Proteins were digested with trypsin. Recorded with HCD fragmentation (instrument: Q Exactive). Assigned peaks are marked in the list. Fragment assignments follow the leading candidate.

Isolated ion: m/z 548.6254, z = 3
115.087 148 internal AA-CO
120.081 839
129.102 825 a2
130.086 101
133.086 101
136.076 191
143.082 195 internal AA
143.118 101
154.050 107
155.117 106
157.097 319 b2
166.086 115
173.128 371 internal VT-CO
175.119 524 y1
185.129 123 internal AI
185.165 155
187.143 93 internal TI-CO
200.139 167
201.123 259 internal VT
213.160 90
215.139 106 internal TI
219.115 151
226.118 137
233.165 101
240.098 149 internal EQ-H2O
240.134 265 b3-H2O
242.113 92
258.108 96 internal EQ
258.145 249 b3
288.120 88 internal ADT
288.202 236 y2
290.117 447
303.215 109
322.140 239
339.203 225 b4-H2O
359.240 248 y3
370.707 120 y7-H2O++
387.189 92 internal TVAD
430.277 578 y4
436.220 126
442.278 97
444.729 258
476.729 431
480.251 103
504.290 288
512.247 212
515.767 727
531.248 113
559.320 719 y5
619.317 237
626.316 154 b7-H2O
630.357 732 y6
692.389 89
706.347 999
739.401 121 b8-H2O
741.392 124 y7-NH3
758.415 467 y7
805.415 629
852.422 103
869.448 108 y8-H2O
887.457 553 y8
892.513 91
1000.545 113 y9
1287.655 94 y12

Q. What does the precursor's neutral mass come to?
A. Applying (m/z − 1.00728) × 3 yields 1642.854 Da.

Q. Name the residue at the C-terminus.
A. Residue: arginine (R).

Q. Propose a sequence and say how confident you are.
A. GVTVADTIEQAEAAIR - very high

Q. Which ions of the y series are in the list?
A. y1, y2, y3, y4, y5, y6, y7, y8, y9 and y12.

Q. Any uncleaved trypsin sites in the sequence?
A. Zero.

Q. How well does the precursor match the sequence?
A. By calculation the m/z is 548.6248, which means an error of +1.1 ppm.

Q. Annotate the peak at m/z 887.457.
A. m/z 887.457 is identified as y8, representing the last 8 residues (EQAEAAIR), charge 1+.